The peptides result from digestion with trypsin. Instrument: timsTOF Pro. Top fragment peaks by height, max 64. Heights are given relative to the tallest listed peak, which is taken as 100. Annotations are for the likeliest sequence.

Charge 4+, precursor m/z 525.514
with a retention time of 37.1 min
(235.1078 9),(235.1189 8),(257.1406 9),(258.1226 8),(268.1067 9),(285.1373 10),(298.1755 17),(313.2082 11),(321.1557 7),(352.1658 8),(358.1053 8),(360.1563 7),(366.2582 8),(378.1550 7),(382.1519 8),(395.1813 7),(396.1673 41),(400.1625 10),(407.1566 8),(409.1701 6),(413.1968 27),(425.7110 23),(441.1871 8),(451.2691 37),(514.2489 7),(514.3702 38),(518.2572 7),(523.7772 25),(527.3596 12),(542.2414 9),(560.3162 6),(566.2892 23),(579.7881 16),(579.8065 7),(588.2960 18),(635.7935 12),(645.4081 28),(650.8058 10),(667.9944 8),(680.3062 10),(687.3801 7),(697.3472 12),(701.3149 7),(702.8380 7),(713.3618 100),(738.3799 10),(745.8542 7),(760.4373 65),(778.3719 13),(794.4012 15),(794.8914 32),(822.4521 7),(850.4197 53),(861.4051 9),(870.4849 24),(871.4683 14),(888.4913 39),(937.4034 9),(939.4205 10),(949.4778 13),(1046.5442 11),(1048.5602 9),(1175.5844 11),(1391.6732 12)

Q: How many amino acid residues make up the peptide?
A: Peptide length = 17 residues.

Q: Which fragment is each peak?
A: int PVT (298.1755), y(2)-NH3 (321.1557), int HFD (400.1625), y(6)++ (425.7110), y(3) (451.2691), b(9)-H2O++ (518.2572), y(8)++ (523.7772), y(4) (566.2892), y(9)-NH3++ (579.7881), y(9)++ (588.2960), y(5) (713.3618), y(12)++ (745.8542), y(13)++ (794.4012), y(6) (850.4197), y(7) (949.4778), y(8) (1046.5442), y(9) (1175.5844), y(11) (1391.6732)

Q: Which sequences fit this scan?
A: VQFHPVTDEPVHFDLYR, confident

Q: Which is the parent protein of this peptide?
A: Large ribosomal subunit protein bL25 (rplY, B8GZU9), residues 79 to 95.

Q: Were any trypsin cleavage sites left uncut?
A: None present.